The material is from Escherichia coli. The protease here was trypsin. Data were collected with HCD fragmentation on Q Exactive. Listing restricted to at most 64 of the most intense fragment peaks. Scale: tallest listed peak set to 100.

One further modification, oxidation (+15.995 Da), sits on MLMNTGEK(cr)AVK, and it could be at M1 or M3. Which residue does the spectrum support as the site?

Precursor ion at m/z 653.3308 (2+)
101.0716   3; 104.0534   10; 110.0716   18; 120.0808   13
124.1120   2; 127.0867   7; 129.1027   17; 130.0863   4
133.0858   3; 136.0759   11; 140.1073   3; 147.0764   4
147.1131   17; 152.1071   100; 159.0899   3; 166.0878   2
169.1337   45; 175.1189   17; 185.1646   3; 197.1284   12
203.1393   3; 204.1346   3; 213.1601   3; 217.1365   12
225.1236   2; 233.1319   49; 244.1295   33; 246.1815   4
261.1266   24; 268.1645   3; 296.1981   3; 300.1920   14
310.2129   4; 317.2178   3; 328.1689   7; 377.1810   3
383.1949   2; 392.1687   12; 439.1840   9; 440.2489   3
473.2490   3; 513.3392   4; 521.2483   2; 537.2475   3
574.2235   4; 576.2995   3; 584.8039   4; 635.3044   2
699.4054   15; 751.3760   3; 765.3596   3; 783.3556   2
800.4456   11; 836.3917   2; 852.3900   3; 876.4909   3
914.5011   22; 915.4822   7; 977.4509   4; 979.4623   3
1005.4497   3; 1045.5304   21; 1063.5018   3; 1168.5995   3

M(ox)LMNTGEK(cr)AVK, with M1 as the site. ion(s): b2+ at 261.1266 and y9+ at 1045.5304 | fits: M1 | does not fit: M3.

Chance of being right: 0.90
Ion assignments: y1+ 147.1131, y2+ 246.1815, y3+ 317.2178, y4+ 513.3392, y6+ 699.4054, y7+ 800.4456, y8+ 914.5011, y9+ 1045.5304, b2+ 261.1266, b3+ 392.1687, y1-H2O+ 129.1027, y1-NH3+ 130.0863, y3-NH3+ 300.1920, b2-CH4SO+ 197.1284, b3-CH4SO+ 328.1689, a2+ 233.1319, int GEK(cr) 383.1949, imm(M) 104.0534